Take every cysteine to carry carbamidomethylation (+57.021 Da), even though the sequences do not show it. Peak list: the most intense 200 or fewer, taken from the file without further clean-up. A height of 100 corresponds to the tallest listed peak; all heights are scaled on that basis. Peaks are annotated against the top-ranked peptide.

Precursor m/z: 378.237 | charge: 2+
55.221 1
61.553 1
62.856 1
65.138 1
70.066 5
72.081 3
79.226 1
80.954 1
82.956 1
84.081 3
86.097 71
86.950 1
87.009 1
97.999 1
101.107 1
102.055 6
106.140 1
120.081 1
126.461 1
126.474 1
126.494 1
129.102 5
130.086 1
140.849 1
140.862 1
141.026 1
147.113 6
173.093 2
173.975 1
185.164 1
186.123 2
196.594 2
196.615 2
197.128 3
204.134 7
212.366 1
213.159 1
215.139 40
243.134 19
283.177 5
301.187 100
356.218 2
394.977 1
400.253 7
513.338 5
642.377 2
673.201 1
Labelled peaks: y1 +K at 147.11, y2 +G at 204.13, y3 +P at 301.19, y4 +V at 400.25, y5 +I at 513.34, y6 +E at 642.38, b2 +LE at 243.13, b3 +I at 356.22, y1-H2O at 129.10, y1-NH3 at 130.09, y2-H2O at 186.12, y3-H2O at 283.18, a2 at 215.14, internal IV-CO at 185.16, internal VP at 197.13, internal IV at 213.16, immonium P at 70.07, immonium V at 72.08, immonium K-NH3 at 84.08, immonium L/I at 86.10, immonium K at 101.11, immonium E at 102.06
Top hit: LEIVPGK
ID confidence: secure
Not ruled out: n/a
Modified residues: none
Formula: C35H62N8O10
Intensity explained: 93%
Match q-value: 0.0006
Measured neutral mass: 754.459 Da
Residues the ladder does not order: none

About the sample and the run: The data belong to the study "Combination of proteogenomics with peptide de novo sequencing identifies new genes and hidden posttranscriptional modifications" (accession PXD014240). This sample is of Sordaria macrospora origin. Conditions of this sample: strain: R19027 (wild type); genotype: wild type; genome: PRJNA391581; material: mycelium; time: 7 days; medium: BMM liquid medium; method: trypsin digestion, pH 8. Proteolysis was carried out with trypsin.